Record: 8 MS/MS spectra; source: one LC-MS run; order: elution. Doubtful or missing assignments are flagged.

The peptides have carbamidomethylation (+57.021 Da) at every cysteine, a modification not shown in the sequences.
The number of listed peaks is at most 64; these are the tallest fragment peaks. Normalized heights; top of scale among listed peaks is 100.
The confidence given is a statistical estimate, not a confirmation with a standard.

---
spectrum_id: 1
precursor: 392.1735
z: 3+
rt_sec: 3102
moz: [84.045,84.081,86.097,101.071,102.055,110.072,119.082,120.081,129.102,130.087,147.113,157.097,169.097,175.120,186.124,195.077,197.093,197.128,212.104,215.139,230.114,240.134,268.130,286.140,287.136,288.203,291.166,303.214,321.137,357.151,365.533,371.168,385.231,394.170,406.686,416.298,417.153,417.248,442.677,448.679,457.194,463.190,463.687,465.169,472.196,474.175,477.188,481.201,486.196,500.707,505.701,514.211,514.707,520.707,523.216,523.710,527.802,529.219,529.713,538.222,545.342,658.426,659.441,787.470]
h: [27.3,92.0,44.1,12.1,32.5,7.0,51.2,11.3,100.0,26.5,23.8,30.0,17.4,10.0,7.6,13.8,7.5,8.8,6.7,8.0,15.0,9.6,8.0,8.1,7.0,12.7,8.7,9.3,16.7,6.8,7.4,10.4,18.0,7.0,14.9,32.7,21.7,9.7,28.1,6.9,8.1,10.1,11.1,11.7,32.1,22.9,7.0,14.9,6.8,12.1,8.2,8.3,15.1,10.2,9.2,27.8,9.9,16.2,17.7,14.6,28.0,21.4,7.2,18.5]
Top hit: VNPFVSSDSGK with a calcium ion in place of two protons (+37.947 Da); the site is not settled
Match confidence: tentative, 40%
Other possibilities: none in contention
Precursor neutral mass: 1173.499 Da
Fragment annotation: 84.081 [imm K-NH3], 120.081 [imm F], 129.102 [y1-H2O], 130.087 [y1-NH3], 147.113 [y1], 186.124 [a2], 197.093 [b2-NH3], 291.166 [y3], 321.137 [y9^3], 472.196 [y9-H2O^2], 481.201 [y9^2], 529.219 [y10-H2O^2], 529.713 [y10-NH3^2], 538.222 [y10^2]

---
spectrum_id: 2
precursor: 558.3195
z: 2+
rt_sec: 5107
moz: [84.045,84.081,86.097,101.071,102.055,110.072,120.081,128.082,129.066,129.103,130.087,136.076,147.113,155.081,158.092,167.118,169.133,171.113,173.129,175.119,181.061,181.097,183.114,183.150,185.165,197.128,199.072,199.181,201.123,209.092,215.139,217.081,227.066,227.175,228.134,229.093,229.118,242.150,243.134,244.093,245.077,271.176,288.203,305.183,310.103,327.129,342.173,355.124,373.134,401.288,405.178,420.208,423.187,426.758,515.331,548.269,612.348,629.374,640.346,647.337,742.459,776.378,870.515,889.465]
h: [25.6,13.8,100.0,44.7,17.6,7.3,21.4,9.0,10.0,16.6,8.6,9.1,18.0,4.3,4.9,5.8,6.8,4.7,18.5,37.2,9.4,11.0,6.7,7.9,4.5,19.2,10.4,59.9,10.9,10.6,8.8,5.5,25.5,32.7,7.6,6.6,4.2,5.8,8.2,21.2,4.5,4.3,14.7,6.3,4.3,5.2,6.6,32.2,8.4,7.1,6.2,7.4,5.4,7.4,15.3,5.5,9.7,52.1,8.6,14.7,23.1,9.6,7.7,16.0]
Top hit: LLLQ(+0.98)VQDASK
Match confidence: confident, 99%
Other possibilities: none in contention
PTMs: deamidation on Q4
Precursor neutral mass: 1114.624 Da
Fragment annotation: 84.045 [imm Q-NH3], 84.081 [imm K-NH3], 86.097 [imm L/I], 101.071 [imm Q], 129.103 [y1-H2O], 130.087 [y1-NH3], 147.113 [y1], 199.181 [a2], 227.175 [b2], 305.183 [y3], 420.208 [y4], 548.269 [y5], 647.337 [y6], 776.378 [y7], 889.465 [y8]

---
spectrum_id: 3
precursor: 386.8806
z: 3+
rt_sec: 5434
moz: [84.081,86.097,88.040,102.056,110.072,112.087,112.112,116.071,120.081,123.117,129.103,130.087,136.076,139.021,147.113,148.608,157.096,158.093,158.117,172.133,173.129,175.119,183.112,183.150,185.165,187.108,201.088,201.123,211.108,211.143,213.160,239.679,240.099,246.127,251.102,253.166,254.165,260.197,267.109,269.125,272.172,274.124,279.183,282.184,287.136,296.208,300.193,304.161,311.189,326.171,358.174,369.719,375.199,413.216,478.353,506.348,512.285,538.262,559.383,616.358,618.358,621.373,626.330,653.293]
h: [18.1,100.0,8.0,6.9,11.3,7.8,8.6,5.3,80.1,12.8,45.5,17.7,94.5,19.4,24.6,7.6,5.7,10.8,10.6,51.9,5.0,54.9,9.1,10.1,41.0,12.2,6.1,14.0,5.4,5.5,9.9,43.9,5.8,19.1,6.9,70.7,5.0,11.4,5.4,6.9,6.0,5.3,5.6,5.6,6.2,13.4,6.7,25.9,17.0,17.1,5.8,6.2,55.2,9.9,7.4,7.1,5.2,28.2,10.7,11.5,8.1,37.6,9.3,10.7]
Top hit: (+26.02)-LRPLDYAER
Match confidence: leaning, 75%
Other possibilities: none in contention
Precursor neutral mass: 1157.620 Da
Fragment annotation: 86.097 [imm L/I], 88.040 [imm D], 102.056 [imm E], 112.087 [imm R-NH3], 112.112 [a1], 136.076 [imm Y], 148.608 [b2^2], 158.093 [y1-NH3], 175.119 [y1], 183.150 [internal PL-CO], 201.088 [internal AE], 211.143 [internal PL], 279.183 [b2-NH3], 287.136 [y2-NH3], 296.208 [b2], 304.161 [y2], 311.189 [b5^2], 326.171 [internal PLD], 358.174 [y3-NH3], 375.199 [y3], 478.353 [a4], 506.348 [b4], 538.262 [y4], 621.373 [b5], 653.293 [y5]

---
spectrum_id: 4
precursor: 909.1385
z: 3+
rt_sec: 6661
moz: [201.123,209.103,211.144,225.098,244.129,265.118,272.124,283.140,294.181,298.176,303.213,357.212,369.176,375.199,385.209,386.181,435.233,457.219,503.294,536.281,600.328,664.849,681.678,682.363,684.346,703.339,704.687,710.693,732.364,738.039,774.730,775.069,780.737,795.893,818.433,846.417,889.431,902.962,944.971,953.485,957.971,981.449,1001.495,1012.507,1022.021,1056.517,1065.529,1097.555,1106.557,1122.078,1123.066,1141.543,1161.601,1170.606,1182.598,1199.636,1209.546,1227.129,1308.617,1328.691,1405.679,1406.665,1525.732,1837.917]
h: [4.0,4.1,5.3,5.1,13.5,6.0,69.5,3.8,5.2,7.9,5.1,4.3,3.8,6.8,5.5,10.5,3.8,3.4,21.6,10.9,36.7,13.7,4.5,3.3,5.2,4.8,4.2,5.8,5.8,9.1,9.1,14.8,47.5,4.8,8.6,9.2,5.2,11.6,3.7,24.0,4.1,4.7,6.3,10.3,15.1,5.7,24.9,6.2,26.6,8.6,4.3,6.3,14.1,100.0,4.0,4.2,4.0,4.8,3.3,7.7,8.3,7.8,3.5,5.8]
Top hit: GDVLPLSHTITFDEPRQVTDAERK picked at isotope +1
Match confidence: confident, 99%
Other possibilities: none in contention
PTMs: none
From protein: Large ribosomal subunit protein eL13 (rpl-13, P91128)
Precursor neutral mass: 2724.394 Da (M+1 peak)
Fragment annotation: 201.123 [internal LS], 211.144 [internal LP], 225.098 [internal SH], 244.129 [a3], 272.124 [b3], 298.176 [internal PLS], 303.213 [y2], 357.212 [a4], 385.209 [b4], 435.233 [internal PLSH], 503.294 [y4], 536.281 [internal PLSHT], 600.328 [y10^2], 664.849 [y11^2], 795.893 [y13^2], 818.433 [y7], 846.417 [y14^2], 902.962 [y15^2], 944.971 [b17-H2O^2], 953.485 [y16^2], 1022.021 [y17^2], 1056.517 [y18-H2O^2], 1065.529 [y18^2], 1122.078 [y19^2], 1161.601 [y20-H2O^2], 1170.606 [y20^2], 1199.636 [y10], 1227.129 [y21^2], 1328.691 [y11], 1525.732 [b14]

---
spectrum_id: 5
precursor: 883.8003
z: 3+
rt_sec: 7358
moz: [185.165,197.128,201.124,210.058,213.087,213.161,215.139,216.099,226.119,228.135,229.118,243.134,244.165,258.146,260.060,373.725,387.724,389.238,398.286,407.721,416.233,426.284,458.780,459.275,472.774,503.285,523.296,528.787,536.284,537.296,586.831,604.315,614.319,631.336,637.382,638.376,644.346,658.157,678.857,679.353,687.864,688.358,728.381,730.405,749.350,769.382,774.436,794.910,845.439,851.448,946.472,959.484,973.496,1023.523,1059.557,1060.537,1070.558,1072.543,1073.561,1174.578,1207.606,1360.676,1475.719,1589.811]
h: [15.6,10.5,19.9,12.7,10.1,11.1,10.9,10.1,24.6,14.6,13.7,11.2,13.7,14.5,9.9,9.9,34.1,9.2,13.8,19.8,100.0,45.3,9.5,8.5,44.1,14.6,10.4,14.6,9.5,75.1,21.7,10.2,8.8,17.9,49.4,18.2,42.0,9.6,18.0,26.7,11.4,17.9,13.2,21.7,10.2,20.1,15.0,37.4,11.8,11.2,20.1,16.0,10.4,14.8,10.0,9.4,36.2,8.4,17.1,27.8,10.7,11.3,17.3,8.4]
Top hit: RVAVPNHGLEVDSVDLTDVQNLEK picked at isotope +2
Match confidence: confident, 99%
Other possibilities: none in contention
PTMs: none
From protein: Putative cystathionine gamma-lyase 2 (cth-2, P55216)
Precursor neutral mass: 2648.379 Da (M+2 peak)
Fragment annotation: 197.128 [internal VP], 201.124 [internal EV-CO], 215.139 [internal LT], 228.135 [internal VQ], 229.118 [internal EV], 243.134 [internal LE], 258.146 [y2-H2O], 387.724 [b7^2], 389.238 [y3], 398.286 [a4], 407.721 [b8-NH3^2], 416.233 [b8^2], 426.284 [b4], 472.774 [b9^2], 503.285 [y4], 528.787 [b10-NH3^2], 537.296 [b10^2], 586.831 [b11^2], 614.319 [y5-NH3], 631.336 [y5], 637.382 [b6], 644.346 [b12^2], 678.857 [b13-H2O^2], 679.353 [b13-NH3^2], 687.864 [b13^2], 728.381 [b14-H2O^2], 730.405 [y6], 774.436 [b7], 794.910 [b15^2], 845.439 [y7], 851.448 [b16^2], 946.472 [y8], 959.484 [b18^2], 1059.557 [y9], 1174.578 [y10], 1360.676 [y12], 1475.719 [y13]

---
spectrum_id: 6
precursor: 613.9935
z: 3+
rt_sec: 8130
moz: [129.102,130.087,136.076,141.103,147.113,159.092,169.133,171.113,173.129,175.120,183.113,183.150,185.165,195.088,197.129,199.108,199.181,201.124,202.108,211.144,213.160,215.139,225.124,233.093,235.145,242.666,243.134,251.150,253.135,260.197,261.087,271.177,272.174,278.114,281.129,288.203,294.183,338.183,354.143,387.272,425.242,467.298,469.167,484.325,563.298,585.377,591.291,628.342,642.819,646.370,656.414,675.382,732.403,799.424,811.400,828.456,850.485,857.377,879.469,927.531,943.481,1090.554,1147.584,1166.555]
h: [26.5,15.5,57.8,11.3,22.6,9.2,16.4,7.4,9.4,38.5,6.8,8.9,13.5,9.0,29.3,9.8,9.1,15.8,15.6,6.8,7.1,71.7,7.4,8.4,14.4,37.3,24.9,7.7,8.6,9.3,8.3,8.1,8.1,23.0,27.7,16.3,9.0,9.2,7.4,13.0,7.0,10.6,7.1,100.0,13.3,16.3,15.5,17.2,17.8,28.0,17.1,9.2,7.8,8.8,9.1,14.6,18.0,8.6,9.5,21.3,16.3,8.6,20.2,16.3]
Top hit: ELLSLHGFN(+0.98)GDATPVIR
Match confidence: confident, 99%
Other possibilities: none in contention
PTMs: deamidation on N9
From protein: protein-synthesizing GTPase (tufm-2, G5EDF5)
Precursor neutral mass: 1838.959 Da
Fragment annotation: 169.133 [internal PV-CO], 171.113 [internal TP-CO], 173.129 [internal LS-CO], 175.120 [y1], 183.113 [internal LS-H2O], 185.165 [internal VI-CO], 195.088 [internal HG], 197.129 [internal PV], 199.108 [internal TP], 201.124 [internal LS], 213.160 [internal VI], 215.139 [a2], 225.124 [b2-H2O], 242.666 [y4^2], 243.134 [b2], 251.150 [internal LH], 271.177 [y2-NH3], 288.203 [y2], 338.183 [internal SLH], 387.272 [y3], 425.242 [b4-H2O], 467.298 [y4-NH3], 484.325 [y4], 585.377 [y5], 642.819 [y12^2], 656.414 [y6], 675.382 [b6-H2O], 732.403 [b7-H2O], 799.424 [y15^2], 828.456 [y8], 879.469 [b8-H2O], 943.481 [y9], 1090.554 [y10], 1147.584 [y11], 1166.555 [b11-H2O]

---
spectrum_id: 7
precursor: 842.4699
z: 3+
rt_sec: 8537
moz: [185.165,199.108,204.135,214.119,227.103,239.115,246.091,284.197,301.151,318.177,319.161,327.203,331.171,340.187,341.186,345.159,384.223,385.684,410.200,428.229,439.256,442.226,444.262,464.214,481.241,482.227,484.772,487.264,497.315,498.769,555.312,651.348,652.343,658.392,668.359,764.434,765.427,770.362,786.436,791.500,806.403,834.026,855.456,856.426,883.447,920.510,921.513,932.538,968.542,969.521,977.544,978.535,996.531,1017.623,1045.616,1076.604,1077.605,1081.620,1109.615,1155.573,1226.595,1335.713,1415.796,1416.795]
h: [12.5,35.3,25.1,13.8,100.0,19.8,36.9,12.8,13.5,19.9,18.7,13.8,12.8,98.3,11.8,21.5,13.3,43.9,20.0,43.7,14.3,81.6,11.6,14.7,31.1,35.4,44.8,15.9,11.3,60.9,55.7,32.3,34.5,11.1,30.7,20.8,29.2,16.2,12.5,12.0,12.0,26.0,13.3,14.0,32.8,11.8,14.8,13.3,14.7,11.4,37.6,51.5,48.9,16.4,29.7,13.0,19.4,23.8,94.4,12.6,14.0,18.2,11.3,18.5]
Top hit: THLRDM(+15.99)IILPELVGGVIGIYNGK picked at isotope +1
Match confidence: leaning, 75%
Other possibilities: none in contention
Precursor neutral mass: 2524.388 Da (M+1 peak)
Fragment annotation: 199.108 [internal PE-CO], 204.135 [y2], 214.119 [internal VGG], 227.103 [internal PE], 239.115 [b2], 284.197 [internal IGI], 301.151 [y3-NH3], 318.177 [y3], 327.203 [internal LVGG], 340.187 [internal LPE], 385.684 [b6^2], 439.256 [internal PELV], 442.226 [b7^2], 464.214 [y4-NH3], 481.241 [y4], 498.769 [b8^2], 555.312 [b9^2], 651.348 [y6], 668.359 [b11^2], 764.434 [y7], 765.427 [b13-H2O^2], 770.362 [b6], 855.456 [a7], 883.447 [b7], 932.538 [b8-CH4SO], 968.542 [a8], 977.544 [y10], 996.531 [b8], 1045.616 [b9-CH4SO], 1076.604 [y11], 1077.605 [y11 M+1], 1081.620 [a9], 1109.615 [b9], 1335.713 [b11], 1415.796 [y14], 1416.795 [y14 M+1]

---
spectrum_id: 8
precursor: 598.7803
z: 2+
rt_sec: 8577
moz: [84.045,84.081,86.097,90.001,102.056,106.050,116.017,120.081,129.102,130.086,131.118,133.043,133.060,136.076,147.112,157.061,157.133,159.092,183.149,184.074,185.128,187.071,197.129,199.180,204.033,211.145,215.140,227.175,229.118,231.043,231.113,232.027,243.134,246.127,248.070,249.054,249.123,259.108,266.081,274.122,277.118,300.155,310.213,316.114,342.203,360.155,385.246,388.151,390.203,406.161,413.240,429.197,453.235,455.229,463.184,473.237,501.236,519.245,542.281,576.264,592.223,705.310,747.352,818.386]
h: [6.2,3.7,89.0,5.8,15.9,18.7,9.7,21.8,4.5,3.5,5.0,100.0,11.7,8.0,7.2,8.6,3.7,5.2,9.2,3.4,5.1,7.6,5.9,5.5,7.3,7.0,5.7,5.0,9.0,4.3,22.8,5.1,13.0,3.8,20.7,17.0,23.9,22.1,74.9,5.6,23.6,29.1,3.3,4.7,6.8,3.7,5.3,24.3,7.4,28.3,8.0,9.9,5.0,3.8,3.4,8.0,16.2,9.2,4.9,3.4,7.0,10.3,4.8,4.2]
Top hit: EFEIIDALCS
Match confidence: confident, 99%
Other possibilities: none in contention
PTMs: only the fixed ones
From protein: Small ribosomal subunit protein uS5 (rps-2, P51403)
Precursor neutral mass: 1195.546 Da
Specificity: one end was not made by the enzyme
Fragment annotation: 84.045 [imm E-H2O], 86.097 [imm L/I], 102.056 [a1], 106.050 [y1], 120.081 [imm F], 133.043 [imm C(cam)], 157.133 [internal AL-CO], 185.128 [internal AL], 187.071 [internal DA], 199.180 [internal II-CO], 215.140 [internal EI-CO], 227.175 [internal II], 229.118 [internal ID], 243.134 [internal EI], 246.127 [internal LC-CO], 248.070 [y2-H2O], 249.123 [a2], 259.108 [b2-H2O], 266.081 [y2], 274.122 [internal LC], 277.118 [b2], 300.155 [internal IDA], 342.203 [internal IID], 388.151 [b3-H2O], 390.203 [internal FEI], 406.161 [b3], 413.240 [internal IIDA], 501.236 [b4-H2O], 519.245 [b4], 747.352 [b6], 818.386 [b7]

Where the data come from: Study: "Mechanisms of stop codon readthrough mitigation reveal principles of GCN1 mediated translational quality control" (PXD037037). The study covers Caenorhabditis elegans and Homo sapiens. The proteins were cleaved with trypsin. The instrument in this experiment was Q Exactive HF; ions were fragmented by HCD.